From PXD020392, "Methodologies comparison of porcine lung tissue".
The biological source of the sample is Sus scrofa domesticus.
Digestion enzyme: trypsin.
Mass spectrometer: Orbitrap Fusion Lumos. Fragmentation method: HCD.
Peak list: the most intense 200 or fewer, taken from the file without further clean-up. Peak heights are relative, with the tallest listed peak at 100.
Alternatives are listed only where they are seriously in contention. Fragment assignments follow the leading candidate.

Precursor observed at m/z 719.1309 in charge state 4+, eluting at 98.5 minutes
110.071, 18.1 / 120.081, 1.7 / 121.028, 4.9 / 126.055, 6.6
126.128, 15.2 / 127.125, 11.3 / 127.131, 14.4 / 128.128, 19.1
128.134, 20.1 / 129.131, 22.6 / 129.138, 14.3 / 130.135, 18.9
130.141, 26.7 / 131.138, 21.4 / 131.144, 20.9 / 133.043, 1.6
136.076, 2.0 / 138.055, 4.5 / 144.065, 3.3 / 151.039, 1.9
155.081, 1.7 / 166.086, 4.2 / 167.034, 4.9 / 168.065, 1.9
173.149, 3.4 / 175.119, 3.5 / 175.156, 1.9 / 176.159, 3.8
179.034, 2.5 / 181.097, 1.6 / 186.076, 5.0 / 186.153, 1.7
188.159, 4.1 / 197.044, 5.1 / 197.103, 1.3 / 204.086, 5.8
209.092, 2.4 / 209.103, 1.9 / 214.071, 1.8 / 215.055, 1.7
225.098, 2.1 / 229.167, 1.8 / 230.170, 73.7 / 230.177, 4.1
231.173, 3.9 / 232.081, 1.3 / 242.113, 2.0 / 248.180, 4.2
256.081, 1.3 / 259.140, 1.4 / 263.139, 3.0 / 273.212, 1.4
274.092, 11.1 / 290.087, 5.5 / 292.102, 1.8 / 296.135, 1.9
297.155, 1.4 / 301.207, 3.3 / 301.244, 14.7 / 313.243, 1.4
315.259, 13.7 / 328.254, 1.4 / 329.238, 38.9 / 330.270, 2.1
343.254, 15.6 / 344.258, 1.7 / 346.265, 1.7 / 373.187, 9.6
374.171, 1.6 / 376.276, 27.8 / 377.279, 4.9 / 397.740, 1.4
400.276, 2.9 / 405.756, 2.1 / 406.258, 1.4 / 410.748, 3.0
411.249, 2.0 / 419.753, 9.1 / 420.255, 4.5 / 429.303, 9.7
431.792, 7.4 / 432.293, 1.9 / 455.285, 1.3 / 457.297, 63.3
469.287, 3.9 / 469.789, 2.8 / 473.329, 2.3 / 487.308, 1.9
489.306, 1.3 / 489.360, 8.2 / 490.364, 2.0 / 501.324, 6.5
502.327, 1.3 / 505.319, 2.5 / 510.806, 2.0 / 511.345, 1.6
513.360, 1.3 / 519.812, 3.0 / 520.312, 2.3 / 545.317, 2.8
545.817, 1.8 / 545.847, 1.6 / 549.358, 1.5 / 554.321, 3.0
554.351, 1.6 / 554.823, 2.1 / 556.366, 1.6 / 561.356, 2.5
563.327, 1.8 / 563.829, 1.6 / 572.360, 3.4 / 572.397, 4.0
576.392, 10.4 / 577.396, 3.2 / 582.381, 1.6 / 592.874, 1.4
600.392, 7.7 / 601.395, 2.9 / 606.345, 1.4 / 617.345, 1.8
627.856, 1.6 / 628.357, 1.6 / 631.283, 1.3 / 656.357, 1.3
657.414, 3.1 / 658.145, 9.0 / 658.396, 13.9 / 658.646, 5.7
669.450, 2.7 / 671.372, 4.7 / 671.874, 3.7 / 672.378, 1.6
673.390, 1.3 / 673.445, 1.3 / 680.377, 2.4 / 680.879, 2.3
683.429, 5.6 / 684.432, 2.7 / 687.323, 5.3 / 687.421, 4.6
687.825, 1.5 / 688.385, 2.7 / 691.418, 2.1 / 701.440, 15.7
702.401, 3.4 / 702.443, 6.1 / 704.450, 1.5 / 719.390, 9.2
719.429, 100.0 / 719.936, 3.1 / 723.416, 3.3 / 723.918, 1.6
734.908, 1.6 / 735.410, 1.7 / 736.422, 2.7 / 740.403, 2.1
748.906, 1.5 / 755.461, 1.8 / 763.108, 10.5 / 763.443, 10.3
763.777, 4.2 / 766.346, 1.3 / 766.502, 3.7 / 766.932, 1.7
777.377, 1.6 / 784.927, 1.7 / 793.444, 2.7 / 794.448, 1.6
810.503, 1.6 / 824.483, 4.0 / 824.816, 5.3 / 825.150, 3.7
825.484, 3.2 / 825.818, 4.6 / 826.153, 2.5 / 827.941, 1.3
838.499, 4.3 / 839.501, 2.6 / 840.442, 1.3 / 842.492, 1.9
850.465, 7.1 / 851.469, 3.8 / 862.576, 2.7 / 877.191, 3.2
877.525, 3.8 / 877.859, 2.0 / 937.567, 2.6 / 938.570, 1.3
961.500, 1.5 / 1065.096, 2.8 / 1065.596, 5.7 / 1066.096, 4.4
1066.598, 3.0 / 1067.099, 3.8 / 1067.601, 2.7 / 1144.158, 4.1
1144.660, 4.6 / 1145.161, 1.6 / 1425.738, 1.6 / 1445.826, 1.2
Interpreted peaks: tag ion 230.170, y1 376.276, reporter 130.141, reporter 129.131, reporter 131.138, reporter 131.144, reporter 128.134, reporter 128.128, reporter 130.135, imm(H) 110.071, b5 701.440, b1 343.254, reporter 126.128, reporter 127.131, reporter 129.138, a1 315.259, reporter 127.125, y3 576.392, b6^2 419.753, y2 489.360, b4 600.392, y6 850.465, b3 501.324, b5 iso1 702.443, b5-H2O 683.429, y1 iso1 377.279, b11-H2O^2 671.372, b6^2 iso1 420.255, b6 838.499, b7^2 469.287, tag ion iso1 231.173, y6 iso1 851.469, b11-H2O^2 iso1 671.874, y3 iso1 577.396, b9-H2O^2 554.321, b6-H2O^2 410.748, b8^2 519.812, b4 iso1 601.395, b2 400.276, b7^2 iso1 469.789, y4 736.422, y5 793.444, b5-H2O iso1 684.432, b7 937.567, b6 iso1 839.501, b11^2 680.377, b11^2 iso1 680.879, a3 473.329, b8^2 iso1 520.312, b9-H2O^2 iso1 554.823, b6-H2O^2 iso1 411.249, b8-H2O^2 510.806, internal SPG 242.113, y2 iso1 490.364, internal SHA 296.135, b9^2 563.327, imm(F) 120.081, b1 iso1 344.258, b4-H2O 582.381, b9^2 iso1 563.829, y5 iso1 794.448, a6 810.503, b11-H2O^2 iso2 672.378, b10-H2O^2 iso1 628.357, imm(C(cam)) 133.043, b10-H2O^2 627.856, y7-NH3 961.500, b12^2 748.906, a5 673.445, b7 iso1 938.570, b3 iso1 502.327, b14^2 827.941
Assignment: [TMT6plex]-LGTVTHVTSFSHASPGSQGGC[Carbamidomethyl]SLK[TMT6plex]
Reliability: very strong
Molecular formula: C118[13C]8H203N33[15N]2O39S | Calculated mass: 2872.4907 Da | Precursor mass error: +1.3 ppm | Matched intensity: 47% | Bond coverage: 18 of 23 | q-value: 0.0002 | Neutral mass: 2872.494 Da | Order taken from the database: F10-S11, A13-S14, P15-Q18
Apparently also in the isolation window: [TMT6plex]-AVLC[Carbamidomethyl]PPPVK[TMT6plex] (2+, m/z 719.95): b3 513.360, y3 572.397, y4 669.450, b4 673.390, y5 766.502